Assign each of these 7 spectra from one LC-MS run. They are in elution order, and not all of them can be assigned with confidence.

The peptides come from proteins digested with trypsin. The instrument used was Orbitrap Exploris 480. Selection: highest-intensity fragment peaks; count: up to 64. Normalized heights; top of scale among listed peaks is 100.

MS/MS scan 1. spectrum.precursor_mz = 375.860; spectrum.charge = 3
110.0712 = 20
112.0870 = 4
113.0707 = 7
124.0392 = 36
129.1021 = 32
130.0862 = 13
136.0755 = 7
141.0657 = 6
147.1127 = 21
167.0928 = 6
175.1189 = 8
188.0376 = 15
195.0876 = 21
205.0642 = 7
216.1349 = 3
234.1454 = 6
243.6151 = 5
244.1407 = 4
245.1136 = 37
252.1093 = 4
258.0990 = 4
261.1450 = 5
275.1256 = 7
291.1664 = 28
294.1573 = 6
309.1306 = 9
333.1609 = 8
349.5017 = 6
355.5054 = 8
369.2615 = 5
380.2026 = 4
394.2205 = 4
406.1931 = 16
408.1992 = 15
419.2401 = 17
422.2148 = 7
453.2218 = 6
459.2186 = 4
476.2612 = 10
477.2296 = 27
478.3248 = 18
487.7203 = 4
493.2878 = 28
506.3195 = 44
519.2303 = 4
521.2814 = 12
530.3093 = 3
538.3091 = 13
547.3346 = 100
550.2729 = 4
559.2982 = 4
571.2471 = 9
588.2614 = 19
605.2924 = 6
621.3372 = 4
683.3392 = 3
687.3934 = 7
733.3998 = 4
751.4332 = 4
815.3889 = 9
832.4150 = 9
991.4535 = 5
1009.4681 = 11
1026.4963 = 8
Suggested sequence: VGHNLQADGSK
P(correct): 99%
Not ruled out: n/a
Bond coverage: 9 of 10
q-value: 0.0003
Fragment matches:
y1 147.1127
y2 234.1454
y3 291.1664
y4 406.1931
y5 477.2296
y6 605.2924
y8 832.4150
y10 1026.4963
b3 294.1573
b4 408.1992
b5 521.2814
b5 2+ 261.1450
y1-NH3 130.0862
y2-H2O 216.1349
y4-NH3 2+ 195.0876
y5-H2O 459.2186
y6-NH3 588.2614
y8-NH3 815.3889
y10-NH3 1009.4681
a2 129.1021
a4 380.2026
a5 493.2878
int(GHN) 309.1306
int(GHNL) 422.2148
immonium H 110.0712

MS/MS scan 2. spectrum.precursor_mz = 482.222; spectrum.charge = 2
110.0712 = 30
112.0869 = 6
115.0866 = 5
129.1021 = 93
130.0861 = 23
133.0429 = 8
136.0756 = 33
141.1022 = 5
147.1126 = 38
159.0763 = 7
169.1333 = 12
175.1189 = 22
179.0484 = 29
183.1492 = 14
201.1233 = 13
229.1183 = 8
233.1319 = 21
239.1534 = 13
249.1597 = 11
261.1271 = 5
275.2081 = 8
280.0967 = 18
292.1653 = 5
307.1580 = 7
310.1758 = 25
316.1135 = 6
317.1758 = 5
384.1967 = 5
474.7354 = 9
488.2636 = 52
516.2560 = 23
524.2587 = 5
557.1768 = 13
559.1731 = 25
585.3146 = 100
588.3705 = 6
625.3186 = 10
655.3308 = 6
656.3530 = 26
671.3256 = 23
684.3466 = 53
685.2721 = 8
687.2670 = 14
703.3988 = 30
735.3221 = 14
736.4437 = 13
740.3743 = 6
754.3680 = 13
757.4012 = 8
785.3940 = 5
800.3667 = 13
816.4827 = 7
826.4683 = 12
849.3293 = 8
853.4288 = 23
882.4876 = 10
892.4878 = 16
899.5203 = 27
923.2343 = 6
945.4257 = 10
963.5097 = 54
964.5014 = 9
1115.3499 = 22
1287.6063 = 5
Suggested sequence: VEFEM[Oxidation]HR
P(correct): 80%
Not ruled out: n/a
Fragment matches:
y1 175.1189
y5 735.3221
b2 229.1183
y4-CH4SO 524.2587
y5-CH4SO 671.3256
y6-CH4SO 800.3667
a2 201.1233
immonium H 110.0712
immonium R-NH3 112.0869

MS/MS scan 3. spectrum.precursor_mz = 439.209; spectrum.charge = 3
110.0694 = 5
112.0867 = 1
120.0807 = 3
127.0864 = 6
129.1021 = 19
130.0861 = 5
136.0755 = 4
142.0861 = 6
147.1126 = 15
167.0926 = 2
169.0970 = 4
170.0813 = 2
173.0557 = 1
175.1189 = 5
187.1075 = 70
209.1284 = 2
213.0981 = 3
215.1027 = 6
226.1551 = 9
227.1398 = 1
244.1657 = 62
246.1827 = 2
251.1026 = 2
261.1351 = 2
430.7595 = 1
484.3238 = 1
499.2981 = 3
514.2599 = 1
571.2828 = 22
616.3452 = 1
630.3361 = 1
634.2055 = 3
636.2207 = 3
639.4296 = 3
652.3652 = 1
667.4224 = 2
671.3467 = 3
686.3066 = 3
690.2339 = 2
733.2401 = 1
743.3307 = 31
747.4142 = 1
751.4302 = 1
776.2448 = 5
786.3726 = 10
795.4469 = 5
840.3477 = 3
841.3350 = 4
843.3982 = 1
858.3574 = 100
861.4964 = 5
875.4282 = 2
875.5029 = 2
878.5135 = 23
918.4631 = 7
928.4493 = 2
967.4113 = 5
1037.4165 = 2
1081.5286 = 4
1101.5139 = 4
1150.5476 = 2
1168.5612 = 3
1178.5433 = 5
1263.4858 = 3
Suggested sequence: DVDGDGLREDPK
P(correct): 90%
Not ruled out: n/a
Bond coverage: 3 of 11
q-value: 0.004
Fragment matches:
y1 147.1126
y2 244.1657
y10 1101.5139
b2 215.1027
y1-H2O 129.1021
y1-NH3 130.0861
y2-H2O 226.1551
y2-NH3 227.1398
a2 187.1075
int(LRED) 514.2599
immonium R-NH3 112.0867

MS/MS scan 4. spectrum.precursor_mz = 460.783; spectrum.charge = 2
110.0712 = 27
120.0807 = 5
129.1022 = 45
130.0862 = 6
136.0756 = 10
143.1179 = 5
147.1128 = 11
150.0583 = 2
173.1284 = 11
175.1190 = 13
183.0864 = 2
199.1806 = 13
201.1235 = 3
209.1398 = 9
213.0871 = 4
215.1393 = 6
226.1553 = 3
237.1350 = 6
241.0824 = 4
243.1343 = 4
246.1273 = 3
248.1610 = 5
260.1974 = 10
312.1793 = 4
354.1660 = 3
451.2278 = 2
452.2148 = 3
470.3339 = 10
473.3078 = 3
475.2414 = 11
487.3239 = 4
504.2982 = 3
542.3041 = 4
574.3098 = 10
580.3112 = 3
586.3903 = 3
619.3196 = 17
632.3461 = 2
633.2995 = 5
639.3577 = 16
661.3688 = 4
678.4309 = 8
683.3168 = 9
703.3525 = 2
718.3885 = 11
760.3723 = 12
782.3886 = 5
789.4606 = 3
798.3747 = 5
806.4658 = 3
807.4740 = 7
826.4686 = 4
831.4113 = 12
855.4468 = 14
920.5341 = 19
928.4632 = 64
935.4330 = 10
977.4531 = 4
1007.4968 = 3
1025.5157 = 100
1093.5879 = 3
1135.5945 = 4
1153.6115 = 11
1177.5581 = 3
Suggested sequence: LEAHPLIK
P(correct): 99%
Not ruled out: n/a
Bond coverage: 5 of 7
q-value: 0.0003
Fragment matches:
y1 147.1128
y2 260.1974
y4 470.3339
y6 678.4309
y7 807.4740
b2 243.1343
b4 451.2278
b6 661.3688
y1-H2O 129.1022
y1-NH3 130.0862
y7-H2O 789.4606
a2 215.1393
immonium H 110.0712
Likely co-fragmented peptide: IIKPPAGEVYHR/3 at m/z 460.60, with y1 175.1190, y2 312.1793, y3 475.2414, y4 574.3098, y5 703.3525, y6 760.3723, y7 831.4113, y8 928.4632, y9 1025.5157, y10 1153.6115

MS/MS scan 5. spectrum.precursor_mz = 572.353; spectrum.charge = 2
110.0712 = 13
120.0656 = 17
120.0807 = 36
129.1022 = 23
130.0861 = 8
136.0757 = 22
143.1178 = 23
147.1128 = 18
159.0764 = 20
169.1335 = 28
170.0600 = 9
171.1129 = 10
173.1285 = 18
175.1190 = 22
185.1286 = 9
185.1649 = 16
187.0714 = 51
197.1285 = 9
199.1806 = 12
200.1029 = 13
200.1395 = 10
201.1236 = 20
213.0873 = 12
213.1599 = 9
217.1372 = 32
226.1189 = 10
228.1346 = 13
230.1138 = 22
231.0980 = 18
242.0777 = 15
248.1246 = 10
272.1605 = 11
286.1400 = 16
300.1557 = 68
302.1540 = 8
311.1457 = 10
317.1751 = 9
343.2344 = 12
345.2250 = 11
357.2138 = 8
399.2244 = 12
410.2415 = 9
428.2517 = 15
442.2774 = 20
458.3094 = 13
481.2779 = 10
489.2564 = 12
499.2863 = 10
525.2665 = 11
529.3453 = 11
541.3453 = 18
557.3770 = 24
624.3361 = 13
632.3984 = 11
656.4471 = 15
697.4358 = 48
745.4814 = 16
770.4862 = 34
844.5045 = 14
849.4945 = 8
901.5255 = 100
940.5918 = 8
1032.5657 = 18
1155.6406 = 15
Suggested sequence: GLDIIIVTTAK
P(correct): 90%
Not ruled out: n/a
Bond coverage: 5 of 10
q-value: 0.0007
Fragment matches:
y1 147.1128
y6 632.3984
y7 745.4814
b2 171.1129
b3 286.1400
b4 399.2244
y1-H2O 129.1022
y1-NH3 130.0861
y2-H2O 200.1395
y2-NH3 201.1236
a2 143.1178
Likely co-fragmented peptide: DSGLNVVIGLR/2 at m/z 571.83, with y1 175.1190, y3 345.2250, y4 458.3094, y5 557.3770, y6 656.4471, y7 770.4862, y9 940.5918

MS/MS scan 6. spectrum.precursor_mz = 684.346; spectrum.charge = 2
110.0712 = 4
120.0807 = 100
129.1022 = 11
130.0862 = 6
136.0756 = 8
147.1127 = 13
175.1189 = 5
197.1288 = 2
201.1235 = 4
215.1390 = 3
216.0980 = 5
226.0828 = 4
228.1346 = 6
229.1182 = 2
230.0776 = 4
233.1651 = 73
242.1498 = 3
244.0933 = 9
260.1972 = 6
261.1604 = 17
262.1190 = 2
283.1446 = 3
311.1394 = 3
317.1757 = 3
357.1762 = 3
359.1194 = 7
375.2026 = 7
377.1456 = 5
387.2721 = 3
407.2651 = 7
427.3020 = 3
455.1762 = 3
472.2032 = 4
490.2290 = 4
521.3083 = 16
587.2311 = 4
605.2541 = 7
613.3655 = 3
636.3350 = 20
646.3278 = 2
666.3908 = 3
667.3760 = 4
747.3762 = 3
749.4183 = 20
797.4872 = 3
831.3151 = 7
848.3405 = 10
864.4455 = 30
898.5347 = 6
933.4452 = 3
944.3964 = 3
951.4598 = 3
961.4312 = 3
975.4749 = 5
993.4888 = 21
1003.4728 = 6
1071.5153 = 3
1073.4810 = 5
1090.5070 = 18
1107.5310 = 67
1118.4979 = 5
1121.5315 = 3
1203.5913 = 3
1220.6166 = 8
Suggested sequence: FLNEDIDNFIK
P(correct): 99%
Not ruled out: n/a
Bond coverage: 10 of 10
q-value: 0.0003
Fragment matches:
y1 147.1127
y2 260.1972
y3 407.2651
y4 521.3083
y5 636.3350
y6 749.4183
y7 864.4455
y8 993.4888
y9 1107.5310
y10 1220.6166
b2 261.1604
b3 375.2026
b8 961.4312
y1-H2O 129.1022
y1-NH3 130.0862
y8-H2O 975.4749
y9-NH3 1090.5070
b8-NH3 944.3964
a2 233.1651
int(DI-CO) 201.1235
int(NE-CO) 216.0980
int(NE-H2O) 226.0828
int(LN) 228.1346
int(DI) 229.1182
int(DN) 230.0776
int(NE) 244.0933
int(NF) 262.1190
int(LNE) 357.1762
int(NED) 359.1194
int(DNF) 377.1456
int(LNED) 472.2032
int(IDNF) 490.2290
immonium F 120.0807

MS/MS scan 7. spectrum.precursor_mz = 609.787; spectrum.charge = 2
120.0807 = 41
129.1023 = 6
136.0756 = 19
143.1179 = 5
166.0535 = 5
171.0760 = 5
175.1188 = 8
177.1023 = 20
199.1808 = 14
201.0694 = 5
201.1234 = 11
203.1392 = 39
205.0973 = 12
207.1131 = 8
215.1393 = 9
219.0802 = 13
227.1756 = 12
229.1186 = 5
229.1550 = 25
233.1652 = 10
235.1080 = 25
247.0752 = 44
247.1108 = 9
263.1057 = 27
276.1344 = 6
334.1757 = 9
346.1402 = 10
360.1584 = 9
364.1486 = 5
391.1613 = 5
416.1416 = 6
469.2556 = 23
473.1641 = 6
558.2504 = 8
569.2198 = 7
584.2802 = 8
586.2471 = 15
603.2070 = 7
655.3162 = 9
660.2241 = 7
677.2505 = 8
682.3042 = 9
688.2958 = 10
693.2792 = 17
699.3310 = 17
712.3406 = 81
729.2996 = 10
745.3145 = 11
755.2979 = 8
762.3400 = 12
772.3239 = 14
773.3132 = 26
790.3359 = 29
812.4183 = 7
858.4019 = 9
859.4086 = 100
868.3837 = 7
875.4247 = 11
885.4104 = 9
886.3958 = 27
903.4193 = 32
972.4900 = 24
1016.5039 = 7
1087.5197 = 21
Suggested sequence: MDIFGADFFR
P(correct): 99%
Not ruled out: n/a
Bond coverage: 8 of 9
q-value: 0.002
Fragment matches:
y1 175.1188
y3 469.2556
y4 584.2802
y5 655.3162
y6 712.3406
y7 859.4086
y8 972.4900
y9 1087.5197
b2 247.0752
b3 360.1584
a2 219.0802
int(FGA) 276.1344
int(FGAD) 391.1613
immonium F 120.0807